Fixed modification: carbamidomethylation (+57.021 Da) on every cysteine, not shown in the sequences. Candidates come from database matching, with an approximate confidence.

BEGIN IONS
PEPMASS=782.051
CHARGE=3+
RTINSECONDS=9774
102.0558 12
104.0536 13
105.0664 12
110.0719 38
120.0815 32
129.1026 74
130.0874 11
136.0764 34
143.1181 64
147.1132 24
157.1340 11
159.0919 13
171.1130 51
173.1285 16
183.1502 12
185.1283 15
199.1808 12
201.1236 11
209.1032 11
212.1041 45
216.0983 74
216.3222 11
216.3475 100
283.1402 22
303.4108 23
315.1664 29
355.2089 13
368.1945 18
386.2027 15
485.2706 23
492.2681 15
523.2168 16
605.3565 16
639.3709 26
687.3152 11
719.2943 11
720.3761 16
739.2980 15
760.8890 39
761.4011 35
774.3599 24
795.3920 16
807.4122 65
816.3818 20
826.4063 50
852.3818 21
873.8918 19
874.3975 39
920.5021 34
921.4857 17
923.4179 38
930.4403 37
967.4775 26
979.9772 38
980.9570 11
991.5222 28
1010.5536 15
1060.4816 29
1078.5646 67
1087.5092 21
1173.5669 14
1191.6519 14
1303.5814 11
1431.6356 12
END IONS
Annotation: 147.1132 (y1), 523.2168 (y4), 739.2980 (y6), 852.3818 (y7), 923.4179 (y8), 1060.4816 (y9), 1173.5669 (y10), 1431.6356 (y12), 816.3818 (y14 2+), 873.8918 (y15 2+), 930.4403 (y16 2+), 979.9772 (y17 2+), 1087.5092 (y19 2+), 171.1130 (b2), 386.2027 (b4), 485.2706 (b5), 129.1026 (y1-H2O), 130.0874 (y1-NH3), 368.1945 (b4-H2O), 143.1181 (a2), 315.1664 (VSQ internal), 102.0558 (imm. E), 110.0719 (imm. H), 874.3975 (y15 2+ 13C)
Candidates, best first: {"AVSQVLDSLEEIHALTDCSEK": "99%"}
PTMs: only the fixed ones
Explained intensity: 40%
Backbone bonds with an ion: 13 of 20
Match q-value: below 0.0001
Species: Homo sapiens
Residues the ladder does not order: A1-V2, S3-Q4, S8-L9, T16-D17, C18-E20
Probable second peptide in the scan: KVADALTNAVAHVDDMPNALSALSDLHAHK (4+, m/z 781.90): 355.2089 (y3), 492.2681 (y4), 605.3565 (y5), 720.3761 (y6), 807.4122 (y7), 920.5021 (y8), 1078.5646 (y10), 1191.6519 (b12)

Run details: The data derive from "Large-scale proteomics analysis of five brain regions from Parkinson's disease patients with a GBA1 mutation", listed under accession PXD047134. Sample from Homo sapiens. Conditions of this sample: material: brain tissue; clinical group: idiopathic Parkinson's disease. Protease used: trypsin. Spectra from Q Exactive HF, fragmentation method HCD.